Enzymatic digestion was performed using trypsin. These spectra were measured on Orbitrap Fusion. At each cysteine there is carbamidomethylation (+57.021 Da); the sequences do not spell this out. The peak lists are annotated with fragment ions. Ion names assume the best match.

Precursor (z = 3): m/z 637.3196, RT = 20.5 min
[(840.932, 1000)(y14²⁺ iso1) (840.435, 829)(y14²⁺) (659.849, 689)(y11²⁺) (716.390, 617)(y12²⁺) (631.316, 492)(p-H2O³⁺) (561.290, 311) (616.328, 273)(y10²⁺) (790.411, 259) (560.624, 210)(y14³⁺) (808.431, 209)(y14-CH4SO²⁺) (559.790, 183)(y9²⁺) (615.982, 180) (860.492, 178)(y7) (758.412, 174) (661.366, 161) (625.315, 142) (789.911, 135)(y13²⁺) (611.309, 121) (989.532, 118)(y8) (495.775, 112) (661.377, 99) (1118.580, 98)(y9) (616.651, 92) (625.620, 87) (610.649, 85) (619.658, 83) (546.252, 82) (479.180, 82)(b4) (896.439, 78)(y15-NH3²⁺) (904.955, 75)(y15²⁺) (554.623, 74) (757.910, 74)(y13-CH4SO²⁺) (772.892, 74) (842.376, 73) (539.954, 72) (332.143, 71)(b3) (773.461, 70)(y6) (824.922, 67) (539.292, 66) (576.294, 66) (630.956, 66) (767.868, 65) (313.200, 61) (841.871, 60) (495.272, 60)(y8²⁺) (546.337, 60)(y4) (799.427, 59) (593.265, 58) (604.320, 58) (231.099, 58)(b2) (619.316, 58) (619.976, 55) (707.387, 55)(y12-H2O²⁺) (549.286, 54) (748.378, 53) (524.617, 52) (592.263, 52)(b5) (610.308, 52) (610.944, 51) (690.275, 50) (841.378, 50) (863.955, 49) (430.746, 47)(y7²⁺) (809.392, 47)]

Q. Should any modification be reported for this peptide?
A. Yes, oxidation on M4.

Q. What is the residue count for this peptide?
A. 16 residues long.

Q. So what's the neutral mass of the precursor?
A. 1908.937 Da, obtained as 3 × (m/z − 1.00728).

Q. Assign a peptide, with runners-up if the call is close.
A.
1. TETM[+15.9949]ISLEESINDKKR (very high, 99%)